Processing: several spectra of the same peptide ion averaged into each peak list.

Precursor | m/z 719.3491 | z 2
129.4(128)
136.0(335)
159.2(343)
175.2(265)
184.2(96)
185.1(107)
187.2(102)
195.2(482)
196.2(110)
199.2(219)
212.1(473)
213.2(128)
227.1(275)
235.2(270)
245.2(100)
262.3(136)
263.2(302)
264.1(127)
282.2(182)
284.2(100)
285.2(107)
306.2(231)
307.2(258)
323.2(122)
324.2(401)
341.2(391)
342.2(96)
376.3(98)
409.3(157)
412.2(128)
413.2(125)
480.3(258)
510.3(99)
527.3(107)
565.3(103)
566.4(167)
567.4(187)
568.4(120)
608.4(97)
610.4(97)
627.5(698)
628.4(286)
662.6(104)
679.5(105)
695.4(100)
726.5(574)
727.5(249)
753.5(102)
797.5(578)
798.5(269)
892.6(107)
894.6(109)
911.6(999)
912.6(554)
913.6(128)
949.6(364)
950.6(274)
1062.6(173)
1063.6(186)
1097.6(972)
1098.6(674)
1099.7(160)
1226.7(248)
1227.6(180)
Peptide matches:
1) NPEWNAVFAFSR (0.99)
Mods: none
Molecular formula: C67H92N18O18
Monoisotopic mass: 1436.6837 Da
Backbone bonds with an ion: 11 of 11
Fragment assignments:
129.4(128) [?]
136.0(335) [?]
159.2(343) [imm W]
175.2(265) [y1+]
184.2(96) [a2+]
185.1(107) [?]
187.2(102) [?]
195.2(482) [b2-NH3+]
196.2(110) [?]
199.2(219) [?]
212.1(473) [b2+]
213.2(128) [?]
227.1(275) [?]
235.2(270) [?]
245.2(100) [y2-NH3+]
262.3(136) [y2+]
263.2(302) [?]
264.1(127) [?]
282.2(182) [?]
284.2(100) [?]
285.2(107) [?]
306.2(231) [?]
307.2(258) [?]
323.2(122) [b3-H2O+]
324.2(401) [b3-NH3+]
341.2(391) [b3+]
342.2(96) [?]
376.3(98) [?]
409.3(157) [y3+]
412.2(128) [?]
413.2(125) [?]
480.3(258) [y4+]
510.3(99) [b4-NH3+]
527.3(107) [b4+]
565.3(103) [?]
566.4(167) [?]
567.4(187) [?]
568.4(120) [?]
608.4(97) [?]
610.4(97) [y5-NH3+]
627.5(698) [y5+]
628.4(286) [y5+ isotope]
662.6(104) [y11++]
679.5(105) [?]
695.4(100) [b6-NH3+]
726.5(574) [y6+]
727.5(249) [y6+ isotope]
753.5(102) [?]
797.5(578) [y7+]
798.5(269) [y7+ isotope]
892.6(107) [?]
894.6(109) [y8-NH3+]
911.6(999) [y8+]
912.6(554) [y8+ isotope]
913.6(128) [?]
949.6(364) [?]
950.6(274) [?]
1062.6(173) [?]
1063.6(186) [?]
1097.6(972) [y9+]
1098.6(674) [y9+ isotope]
1099.7(160) [?]
1226.7(248) [y10+]
1227.6(180) [y10+ isotope]

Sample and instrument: The origin of the sample is Zea mays. The data were collected using HCD fragmentation. Fragments were measured at unit resolution, so match them within 0.5 m/z.